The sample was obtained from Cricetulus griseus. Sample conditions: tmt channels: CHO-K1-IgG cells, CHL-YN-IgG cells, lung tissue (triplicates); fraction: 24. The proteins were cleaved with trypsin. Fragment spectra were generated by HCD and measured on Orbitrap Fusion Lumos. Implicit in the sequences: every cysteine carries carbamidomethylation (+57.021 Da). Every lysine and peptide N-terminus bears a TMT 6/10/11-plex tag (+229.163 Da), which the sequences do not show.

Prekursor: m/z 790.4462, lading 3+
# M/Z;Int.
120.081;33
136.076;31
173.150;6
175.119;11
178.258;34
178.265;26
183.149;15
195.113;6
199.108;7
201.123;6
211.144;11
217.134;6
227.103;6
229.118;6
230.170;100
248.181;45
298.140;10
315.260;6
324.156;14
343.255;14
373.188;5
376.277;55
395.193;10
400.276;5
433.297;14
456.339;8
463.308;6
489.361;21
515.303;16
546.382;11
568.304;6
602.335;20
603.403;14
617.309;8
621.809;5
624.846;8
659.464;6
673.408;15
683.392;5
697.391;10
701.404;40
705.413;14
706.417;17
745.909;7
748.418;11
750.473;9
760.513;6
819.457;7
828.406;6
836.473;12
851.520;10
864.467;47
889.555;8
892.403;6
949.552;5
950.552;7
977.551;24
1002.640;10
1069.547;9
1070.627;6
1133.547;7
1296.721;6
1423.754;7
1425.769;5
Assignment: IGDSVYLPPEAFTFNLK
Assignment confidence: 0.99
Other candidates: none in contention
Modifications: only the fixed ones
Molecular formula: C107[13C]8H175N21[15N]2O30
Mass error: +3.5 ppm
Matched intensity: 56%
Backbone bonds with an ion: 12 of 16
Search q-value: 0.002
Peaks accounted for: 120.081 F immonium | 136.076 Y immonium | 230.170 whole tag | 298.140 PEA internal | 315.260 a1 | 324.156 PPE internal | 343.255 b1 | 376.277 y1 | 395.193 PPEA internal | 400.276 b2 | 489.361 y2 | 515.303 b3 | 602.335 b4 | 603.403 y3 | 673.408 a5 | 683.392 b5-H2O | 701.404 b5 | 750.473 y4 | 836.473 a6 | 851.520 y5 | 864.467 b6 | 949.552 a7 | 977.551 b7
Likely interfering peptide: GTNDM(+15.99)QLQHVIETLIGK, charge 3, m/z 791.11; its peaks: 433.297 y2 | 546.382 y3 | 617.309 b4 | 659.464 y4 | 760.513 y5 | 889.555 y6 | 892.403 b6 | 1002.640 y7 | 1133.547 b8